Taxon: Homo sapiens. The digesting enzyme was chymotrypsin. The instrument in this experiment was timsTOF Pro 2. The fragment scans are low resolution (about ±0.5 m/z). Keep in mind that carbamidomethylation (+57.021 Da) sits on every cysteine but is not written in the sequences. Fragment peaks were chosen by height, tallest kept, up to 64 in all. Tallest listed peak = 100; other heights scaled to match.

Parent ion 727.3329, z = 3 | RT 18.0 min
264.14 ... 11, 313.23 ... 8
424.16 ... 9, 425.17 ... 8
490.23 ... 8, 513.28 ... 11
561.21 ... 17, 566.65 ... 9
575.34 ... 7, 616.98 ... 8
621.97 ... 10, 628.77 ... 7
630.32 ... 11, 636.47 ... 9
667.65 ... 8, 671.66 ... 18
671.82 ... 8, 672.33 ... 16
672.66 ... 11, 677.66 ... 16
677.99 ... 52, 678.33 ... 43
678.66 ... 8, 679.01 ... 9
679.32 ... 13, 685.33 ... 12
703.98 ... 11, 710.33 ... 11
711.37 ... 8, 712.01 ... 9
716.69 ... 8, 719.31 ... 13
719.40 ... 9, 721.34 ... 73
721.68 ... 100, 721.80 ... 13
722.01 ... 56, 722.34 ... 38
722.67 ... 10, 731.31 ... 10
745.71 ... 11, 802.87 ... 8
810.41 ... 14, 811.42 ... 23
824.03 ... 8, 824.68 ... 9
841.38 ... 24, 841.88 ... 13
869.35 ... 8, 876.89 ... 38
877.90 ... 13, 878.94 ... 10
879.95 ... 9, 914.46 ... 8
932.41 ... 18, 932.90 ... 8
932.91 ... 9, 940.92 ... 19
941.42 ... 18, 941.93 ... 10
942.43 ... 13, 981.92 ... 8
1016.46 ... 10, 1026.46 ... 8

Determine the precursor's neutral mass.
With 1.00728 as the proton mass, (m/z − 1.00728) × 3 = 2178.977 Da.

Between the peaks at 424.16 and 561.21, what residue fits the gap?
A gap of 137.05 fits histidine (H), residue mass 137.06.

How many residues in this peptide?
19 residues.

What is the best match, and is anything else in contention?
EGIQAGKELEEQHGIHCNM
Conf.: 0.99

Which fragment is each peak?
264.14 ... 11 y2, 313.23 ... 8 ?
424.16 ... 9 y3, 425.17 ... 8 ?
490.23 ... 8 ?, 513.28 ... 11 ?
561.21 ... 17 y4, 566.65 ... 9 ?
575.34 ... 7 ?, 616.98 ... 8 ?
621.97 ... 10 ?, 628.77 ... 7 ?
630.32 ... 11 ?, 636.47 ... 9 ?
667.65 ... 8 ?, 671.66 ... 18 ?
671.82 ... 8 ?, 672.33 ... 16 ?
672.66 ... 11 ?, 677.66 ... 16 ?
677.99 ... 52 b18+++, 678.33 ... 43 ?
678.66 ... 8 ?, 679.01 ... 9 ?
679.32 ... 13 ?, 685.33 ... 12 ?
703.98 ... 11 ?, 710.33 ... 11 ?
711.37 ... 8 ?, 712.01 ... 9 ?
716.69 ... 8 ?, 719.31 ... 13 ?
719.40 ... 9 ?, 721.34 ... 73 ?
721.68 ... 100 p-H2O+++, 721.80 ... 13 ?
722.01 ... 56 ?, 722.34 ... 38 ?
722.67 ... 10 ?, 731.31 ... 10 y6
745.71 ... 11 ?, 802.87 ... 8 ?
810.41 ... 14 b15++, 811.42 ... 23 ?
824.03 ... 8 ?, 824.68 ... 9 ?
841.38 ... 24 y14++, 841.88 ... 13 ?
869.35 ... 8 ?, 876.89 ... 38 y15++
877.90 ... 13 ?, 878.94 ... 10 ?
879.95 ... 9 ?, 914.46 ... 8 ?
932.41 ... 18 ?, 932.90 ... 8 ?
932.91 ... 9 ?, 940.92 ... 19 y16++
941.42 ... 18 ?, 941.93 ... 10 ?
942.43 ... 13 ?, 981.92 ... 8 ?
1016.46 ... 10 ?, 1026.46 ... 8 y18++

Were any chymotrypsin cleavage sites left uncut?
1; cleavage was missed after L9.

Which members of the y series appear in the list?
y2, y3, y4, y6, y14, y15, y16 and y18.

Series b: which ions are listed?
b15 and b18.